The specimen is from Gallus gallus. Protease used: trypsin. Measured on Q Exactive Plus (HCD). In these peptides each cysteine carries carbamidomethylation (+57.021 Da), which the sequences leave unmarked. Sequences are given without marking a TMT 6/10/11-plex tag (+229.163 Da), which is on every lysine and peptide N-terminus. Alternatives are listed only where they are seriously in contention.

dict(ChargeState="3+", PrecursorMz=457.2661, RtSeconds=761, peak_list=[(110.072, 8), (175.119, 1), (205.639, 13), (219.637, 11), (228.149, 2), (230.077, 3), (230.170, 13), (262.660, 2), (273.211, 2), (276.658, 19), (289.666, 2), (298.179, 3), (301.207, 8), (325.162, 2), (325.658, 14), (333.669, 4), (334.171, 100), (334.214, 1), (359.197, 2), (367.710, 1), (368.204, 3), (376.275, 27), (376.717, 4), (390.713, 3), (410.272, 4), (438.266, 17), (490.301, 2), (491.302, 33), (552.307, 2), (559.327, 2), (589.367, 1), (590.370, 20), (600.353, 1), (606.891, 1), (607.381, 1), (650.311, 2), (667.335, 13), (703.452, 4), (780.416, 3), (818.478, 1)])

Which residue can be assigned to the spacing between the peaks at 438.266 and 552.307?
The spacing comes out at 114.041. That corresponds to asparagine (N), residue mass 114.043.

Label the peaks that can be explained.
y1 376.275, y2 491.302, y3 590.370, y4 703.452, y5 818.478, b1 301.207, b2 438.266, b2(2+) 219.637, b3 552.307, b3(2+) 276.658, b4 667.335, b4(2+) 334.171, b5 780.416, b5(2+) 390.713, b4-17 650.311, b4-18(2+) 325.162, b4-17(2+) 325.658, a1 273.211, a2 410.272, internal ND 230.077, imm H 110.072, tag ion 230.170

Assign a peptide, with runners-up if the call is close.
AHNDLVDK
Conf.: 0.99
Lower-ranked matches: n/a

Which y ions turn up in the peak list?
y1, y2, y3, y4 and y5.

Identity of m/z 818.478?
That's y5 at m/z 818.478, in other words the last 5 residues (DLVDK), charge 1+.